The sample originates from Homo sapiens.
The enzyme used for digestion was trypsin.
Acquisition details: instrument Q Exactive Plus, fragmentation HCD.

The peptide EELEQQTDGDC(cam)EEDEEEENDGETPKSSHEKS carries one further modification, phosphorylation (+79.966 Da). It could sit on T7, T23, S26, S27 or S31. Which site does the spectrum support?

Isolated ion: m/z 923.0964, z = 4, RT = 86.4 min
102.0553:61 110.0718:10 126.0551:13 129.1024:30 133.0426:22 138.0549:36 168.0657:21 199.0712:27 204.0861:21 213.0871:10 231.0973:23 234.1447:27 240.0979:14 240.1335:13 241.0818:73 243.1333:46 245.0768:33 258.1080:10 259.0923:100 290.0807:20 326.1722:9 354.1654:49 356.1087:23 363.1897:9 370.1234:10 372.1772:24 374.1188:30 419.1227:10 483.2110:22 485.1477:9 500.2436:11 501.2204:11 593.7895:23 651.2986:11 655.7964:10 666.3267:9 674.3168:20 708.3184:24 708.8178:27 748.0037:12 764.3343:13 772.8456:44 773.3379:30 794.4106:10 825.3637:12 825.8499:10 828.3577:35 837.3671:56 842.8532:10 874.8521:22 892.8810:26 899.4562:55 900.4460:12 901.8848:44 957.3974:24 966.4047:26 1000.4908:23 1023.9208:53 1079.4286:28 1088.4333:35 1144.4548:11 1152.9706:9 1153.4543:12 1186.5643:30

What is seen for y15++ at 837.3671, y16++ at 901.8848 and y18++ at 1023.9208 fits T7 and does not fit T23. A fit to y15++ at 837.3671, y8 at 899.4562 and y18++ at 1023.9208 is obtained with T7 and not with S26. The ions y15++ at 837.3671, y8 at 899.4562 and y18++ at 1023.9208 fit T7 and not S27. The site turns out to be T7: EELEQQT(ph)DGDC(cam)EEDEEEENDGETPKSSHEKS.

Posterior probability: 0.99
Annotation: 102.06 -> a1, 110.07 -> immonium H, 133.04 -> immonium C(cam), 231.10 -> a2, 234.14 -> y2, 240.10 -> EQ-H2O internal, 241.08 -> b2-H2O, 243.13 -> EL internal, 245.08 -> ED internal, 258.11 -> EQ internal, 259.09 -> b2, 290.08 -> C(cam)E internal, 354.17 -> b3-H2O, 356.11 -> EED-H2O internal, 363.19 -> y3, 372.18 -> b3, 374.12 -> EED internal, 419.12 -> C(cam)EE internal, 483.21 -> b4-H2O, 500.24 -> y4, 501.22 -> b4, 593.79 -> y11++, 651.30 -> y12++, 674.32 -> y6, 708.32 -> y13++, 708.82 -> y13++ 13C, 764.33 -> y14-NH3++, 772.85 -> y14++, 828.36 -> y15-H2O++, 837.37 -> y15++, 892.88 -> y16-H2O++, 899.46 -> y8, 901.88 -> y16++, 957.40 -> y17-H2O++, 966.40 -> y17++, 1000.49 -> y9, 1023.92 -> y18++, 1079.43 -> y19-H2O++, 1088.43 -> y19++, 1144.45 -> y29+++, 1152.97 -> y20++, 1186.56 -> y11